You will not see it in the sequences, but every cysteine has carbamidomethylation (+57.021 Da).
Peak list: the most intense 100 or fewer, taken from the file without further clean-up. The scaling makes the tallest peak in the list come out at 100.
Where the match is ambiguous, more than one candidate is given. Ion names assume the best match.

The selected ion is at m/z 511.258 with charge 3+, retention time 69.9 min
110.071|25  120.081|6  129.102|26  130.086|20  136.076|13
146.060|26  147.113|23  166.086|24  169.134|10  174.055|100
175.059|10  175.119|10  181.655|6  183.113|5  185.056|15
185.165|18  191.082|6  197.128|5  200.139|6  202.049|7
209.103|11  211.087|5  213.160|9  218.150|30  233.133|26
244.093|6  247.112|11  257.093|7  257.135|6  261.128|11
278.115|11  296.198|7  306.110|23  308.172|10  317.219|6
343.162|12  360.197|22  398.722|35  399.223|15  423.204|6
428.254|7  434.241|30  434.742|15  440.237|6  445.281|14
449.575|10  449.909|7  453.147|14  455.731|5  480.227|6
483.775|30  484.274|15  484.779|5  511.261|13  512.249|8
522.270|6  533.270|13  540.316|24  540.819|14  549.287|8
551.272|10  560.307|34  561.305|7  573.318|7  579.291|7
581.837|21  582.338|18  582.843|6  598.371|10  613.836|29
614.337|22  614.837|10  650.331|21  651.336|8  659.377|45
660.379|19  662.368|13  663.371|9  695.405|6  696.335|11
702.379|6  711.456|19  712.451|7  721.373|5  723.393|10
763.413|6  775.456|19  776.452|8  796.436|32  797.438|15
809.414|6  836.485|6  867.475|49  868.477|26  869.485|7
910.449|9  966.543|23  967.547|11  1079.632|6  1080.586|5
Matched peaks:
| m/z | ion |
|---|---|
| 147.113 | y1 |
| 218.150 | y2 |
| 317.219 | y3 |
| 445.281 | y4 |
| 560.307 | y5 |
| 659.377 | y6 |
| 796.436 | y7 |
| 398.722 | y7++ |
| 867.475 | y8 |
| 434.241 | y8++ |
| 966.543 | y9 |
| 483.775 | y9++ |
| 1079.632 | y10 |
| 540.316 | y10++ |
| 613.836 | y11++ |
| 306.110 | b2 |
| 453.147 | b3 |
| 129.102 | y1-H2O |
| 130.086 | y1-NH3 |
| 200.139 | y2-H2O |
| 428.254 | y4-NH3 |
| 581.837 | y11-CH4SO++ |
| 278.115 | a2 |
| 511.261 | precursor+++ |
| 308.172 | internal VAH |
| 343.162 | internal VDQ |
| 360.197 | internal M[Oxidation]LV |
| 423.204 | internal AHVD |
| 480.227 | internal HVDQ |
| 110.071 | Imm-H |
| 399.223 | y7++ isotope |
| 434.742 | y8++ isotope |
| 484.274 | y9++ isotope |
| 484.779 | y9++ 2nd isotope |
| 540.819 | y10++ isotope |
| 561.305 | y5 isotope |
| 582.338 | y11-CH4SO++ isotope |
| 582.843 | y11-CH4SO++ 2nd isotope |
| 614.337 | y11++ isotope |
| 614.837 | y11++ 2nd isotope |
| 660.379 | y6 isotope |
| 797.438 | y7 isotope |
| 868.477 | y8 isotope |
| 869.485 | y8 2nd isotope |
| 967.547 | y9 isotope |
Likeliest peptide: SW[Dioxidation]M[Oxidation]LVAHVDQVAK [fairly confident, 90%]
Calculated monoisotopic mass: 1530.7501 Da; Backbone bonds with an ion: 11 of 12; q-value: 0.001; Protein: Possible dioxygenase (Rv3161c, O53311); Location: 52-64; Precursor neutral mass: 1530.752 Da

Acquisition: The sample under study is from Mycobacterium tuberculosis H37Rv. Enzyme: trypsin. Measurements were performed with Orbitrap Eclipse as the instrument.